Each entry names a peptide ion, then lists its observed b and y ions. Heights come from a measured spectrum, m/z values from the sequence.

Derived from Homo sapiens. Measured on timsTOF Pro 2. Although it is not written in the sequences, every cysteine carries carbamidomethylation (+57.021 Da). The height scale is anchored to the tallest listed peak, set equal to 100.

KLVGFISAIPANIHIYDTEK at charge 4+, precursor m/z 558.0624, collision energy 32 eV
545.345|23 (b5) / 602.304|100 (y10^2) / 650.830|89 (y11^2) /
658.429|64 (b6) / 707.372|77 (y12^2) / 745.461|22 (b7) /
816.498|26 (b8)

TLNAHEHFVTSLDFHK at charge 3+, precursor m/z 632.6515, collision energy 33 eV
284.172|49 (y2) / 329.182|50 (b3) / 400.219|45 (b4) /
402.193|85 (b7^2) / 431.240|40 (y3) / 475.728|43 (b8^2) /
525.262|61 (b9^2) / 537.278|20 (b5) / 546.267|45 (y4) /
575.786|55 (b10^2) / 615.817|46 (y10^2) / 659.351|50 (y5) /
666.321|99 (b6) / 680.338|55 (y11^2) / 746.383|70 (y6) /
748.868|57 (y12^2) / 784.386|51 (y13^2) / 803.379|51 (b7) /
841.408|100 (y14^2) / 847.431|52 (y7) / 875.421|61 (b15^2) /
897.950|53 (y15^2) / 946.499|36 (y8) / 950.448|28 (b8) /
1049.516|20 (b9) / 1093.568|24 (y9) / 1150.564|18 (b10) /
1230.627|36 (y10)

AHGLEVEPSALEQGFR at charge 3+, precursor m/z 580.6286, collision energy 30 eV
266.125|67 (b3) / 379.209|48 (y3) / 417.211|49 (b8^2) /
502.762|49 (y9^2) / 507.267|40 (y4) / 508.251|49 (b5) /
552.788|35 (b11^2) / 607.320|39 (b6) / 636.310|39 (y5) /
736.362|100 (b7) / 749.394|35 (y6) / 783.383|35 (b15^2) /
820.431|54 (y7) / 907.463|24 (y8) / 920.447|32 (b9) /
991.484|35 (b10) / 1004.516|25 (y9) / 1104.568|37 (b11)

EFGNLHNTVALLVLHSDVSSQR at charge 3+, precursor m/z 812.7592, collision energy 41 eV
346.172|55 (y6^2) / 448.183|40 (b4) / 457.212|66 (b8^2) /
458.218|74 (y8^2) / 477.242|49 (y4) / 514.760|53 (y9^2) /
561.267|13 (b5) / 564.294|67 (y10^2) / 576.310|36 (y5) /
598.807|68 (b11^2) / 655.349|78 (b12^2) / 691.337|41 (y6) /
698.326|36 (b6) / 704.883|47 (b13^2) / 712.896|75 (y13^2) /
761.425|28 (b14^2) / 762.431|62 (y14^2) / 778.369|61 (y7) /
812.369|72 (b7) / 812.954|100 (y15^2) / 829.954|51 (b15^2) /
869.976|34 (y16^2) / 873.470|43 (b16^2) / 913.416|28 (b8) /
915.428|59 (y8) / 938.505|64 (y17^2) / 980.518|50 (b18^2) /
1024.034|59 (b19^2) / 1028.512|30 (y9) / 1083.522|25 (b10) /
1127.580|42 (y10) / 1196.606|42 (b11) / 1240.664|29 (y11) /
1309.690|6 (b12)

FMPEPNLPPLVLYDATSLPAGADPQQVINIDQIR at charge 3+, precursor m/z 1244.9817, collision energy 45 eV
288.203|87 (y2) / 531.289|45 (y4) / 644.373|39 (y5) /
716.307|60 (b6) / 758.416|30 (y6) / 783.915|52 (y14^2) /
829.391|47 (b7) / 867.960|56 (y16^2) / 871.500|43 (y7) /
926.444|26 (b8) / 968.018|56 (y18^2) / 1193.106|100 (y22^2) /
1249.648|64 (y23^2) / 1323.738|45 (y11) / 1404.250|39 (y26^2) /
1438.765|31 (y12) / 1452.777|76 (y27^2)

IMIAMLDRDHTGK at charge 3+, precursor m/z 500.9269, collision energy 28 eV
442.241|58 (y4) / 572.282|60 (y10^2) / 628.824|83 (y11^2) /
694.345|100 (y12^2) / 828.396|33 (y7) / 941.480|39 (y8) /
1072.520|11 (y9)

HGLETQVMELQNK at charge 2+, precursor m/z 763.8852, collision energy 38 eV
261.156|69 (y2) / 389.214|59 (y3) / 437.214|62 (b4) /
502.298|55 (y4) / 631.341|54 (y5) / 666.321|68 (b6) /
762.381|56 (y6) / 765.389|100 (b7) / 989.508|64 (y8) /
1025.472|36 (b9) / 1090.556|66 (y9) / 1138.556|41 (b10) /
1266.615|50 (b11) / 1332.683|25 (y11) / 1389.704|20 (y12)

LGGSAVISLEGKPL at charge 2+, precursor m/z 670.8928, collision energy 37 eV
228.134|9 (b3) / 229.155|21 (y2) / 315.166|59 (b4) /
357.250|10 (y3) / 386.203|35 (b5) / 414.271|31 (y4) /
485.272|47 (b6) / 543.314|22 (y5) / 598.356|27 (b7) /
656.398|24 (y6) / 685.388|17 (b8) / 743.430|97 (y7) /
798.472|13 (b9) / 856.514|100 (y8) / 927.515|9 (b10) /
955.582|37 (y9) / 984.536|10 (b11) / 1026.619|27 (y10) /
1112.631|15 (b12) / 1113.651|8 (y11) / 1170.673|13 (y12) /
1209.684|1 (b13) / 1227.694|17 (y13)

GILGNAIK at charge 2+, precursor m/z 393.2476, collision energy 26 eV
260.197|100 (y2) / 331.234|57 (y3) / 445.277|79 (y4) /
502.298|68 (y5) / 615.382|59 (y6)

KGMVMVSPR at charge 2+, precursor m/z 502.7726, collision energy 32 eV
416.233|100 (b4) / 458.272|90 (y4) / 589.313|68 (y5) /
688.381|10 (y6) / 819.422|49 (y7) / 876.443|11 (y8)

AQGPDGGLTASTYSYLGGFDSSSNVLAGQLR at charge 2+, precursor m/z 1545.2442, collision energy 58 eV
469.204|65 (b5) / 473.283|6 (y4) / 544.320|100 (y5) /
657.404|60 (y6) / 797.379|64 (b9) / 868.416|39 (b10) /
957.548|40 (y9) / 1044.580|35 (y10) / 1131.612|44 (y11) /
1219.559|36 (b13)

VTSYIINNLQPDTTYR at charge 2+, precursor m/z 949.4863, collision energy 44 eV
439.230|40 (y3) / 451.219|53 (b4) / 540.278|26 (y4) /
564.303|21 (b5) / 677.387|50 (b6) / 752.357|100 (y6) /
791.430|46 (b7) / 880.416|39 (y7) / 905.473|35 (b8) /
993.500|25 (y8) / 1018.557|21 (b9) / 1107.543|54 (y9) /
1146.615|29 (b10) / 1221.586|36 (y10) / 1334.670|29 (y11) /
1447.754|28 (y12)

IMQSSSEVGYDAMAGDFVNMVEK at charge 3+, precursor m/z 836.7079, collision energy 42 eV
276.155|22 (y2) / 360.191|6 (y6^2) / 373.190|18 (b3) /
375.224|38 (y3) / 460.222|25 (b4) / 491.239|18 (y8^2) /
506.264|12 (y4) / 519.750|22 (y9^2) / 547.254|24 (b5) /
555.268|31 (y10^2) / 620.307|25 (y5) / 620.789|19 (y11^2) /
634.286|29 (b6) / 656.307|15 (y12^2) / 719.376|32 (y6) /
763.329|61 (b7) / 823.863|34 (y15^2) / 862.398|64 (b8) /
866.444|43 (y7) / 919.419|36 (b9) / 981.435|18 (y18^2) /
981.471|17 (y8) / 1038.492|100 (y9) / 1082.482|21 (b10) /
1109.530|34 (y10) / 1197.509|26 (b11) / 1240.570|12 (y11) /
1268.546|37 (b12) / 1311.607|19 (y12) / 1399.587|10 (b13) /
1426.634|14 (y13) / 1642.672|9 (b16) / 1646.719|7 (y15)